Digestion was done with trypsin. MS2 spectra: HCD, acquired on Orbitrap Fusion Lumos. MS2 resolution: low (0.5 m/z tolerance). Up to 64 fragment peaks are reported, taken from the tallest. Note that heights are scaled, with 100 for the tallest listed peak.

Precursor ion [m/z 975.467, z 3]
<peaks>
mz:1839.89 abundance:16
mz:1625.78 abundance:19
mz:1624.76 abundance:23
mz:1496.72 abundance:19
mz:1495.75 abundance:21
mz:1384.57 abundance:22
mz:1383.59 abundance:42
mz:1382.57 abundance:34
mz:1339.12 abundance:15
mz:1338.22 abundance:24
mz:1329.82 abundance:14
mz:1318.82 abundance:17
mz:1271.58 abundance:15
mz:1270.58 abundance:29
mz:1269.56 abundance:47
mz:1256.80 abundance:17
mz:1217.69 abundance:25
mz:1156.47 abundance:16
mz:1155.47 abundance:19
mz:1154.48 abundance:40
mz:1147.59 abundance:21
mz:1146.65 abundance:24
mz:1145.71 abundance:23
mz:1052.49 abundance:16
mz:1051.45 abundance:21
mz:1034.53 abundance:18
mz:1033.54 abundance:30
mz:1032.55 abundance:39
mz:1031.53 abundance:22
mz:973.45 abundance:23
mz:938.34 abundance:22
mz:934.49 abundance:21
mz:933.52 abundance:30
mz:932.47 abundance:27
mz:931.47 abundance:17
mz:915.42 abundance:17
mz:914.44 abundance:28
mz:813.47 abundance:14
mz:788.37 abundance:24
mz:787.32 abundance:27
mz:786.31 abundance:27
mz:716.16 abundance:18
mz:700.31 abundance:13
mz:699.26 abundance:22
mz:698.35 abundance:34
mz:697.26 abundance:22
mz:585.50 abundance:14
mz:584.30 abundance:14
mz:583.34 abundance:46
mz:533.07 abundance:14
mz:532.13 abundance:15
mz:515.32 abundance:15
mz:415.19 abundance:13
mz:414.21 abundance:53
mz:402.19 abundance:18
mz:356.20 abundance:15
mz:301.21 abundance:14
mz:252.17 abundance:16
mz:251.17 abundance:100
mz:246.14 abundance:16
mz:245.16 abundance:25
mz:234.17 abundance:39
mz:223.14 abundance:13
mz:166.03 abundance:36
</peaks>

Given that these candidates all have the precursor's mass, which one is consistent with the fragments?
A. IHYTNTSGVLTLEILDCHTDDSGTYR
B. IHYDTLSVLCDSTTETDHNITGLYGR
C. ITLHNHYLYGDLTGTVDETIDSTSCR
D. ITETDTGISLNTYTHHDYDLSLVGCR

IHYTNTSGVLTLEILDCHTDDSGTYR (A).

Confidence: 99%
What each peak is: {"583.34": "y5", "698.35": "y6 +D", "813.47": "y7 +D", "914.44": "y8 +T", "1051.45": "y9 +H", "1154.48": "y10 +C", "1269.56": "y11 +D", "1382.57": "y12 +L", "1495.75": "y13 +I", "1624.76": "y14 +E", "251.17": "b2 +IH", "414.21": "b3 +Y", "515.32": "b4 +T", "973.45": "b9", "223.14": "a2", "415.19": "b3 M+1", "584.30": "y5 M+1", "915.42": "y8 M+1", "1052.49": "y9 M+1", "1155.47": "y10 M+1", "1270.58": "y11 M+1", "1496.72": "y13 M+1", "1625.78": "y14 M+1"}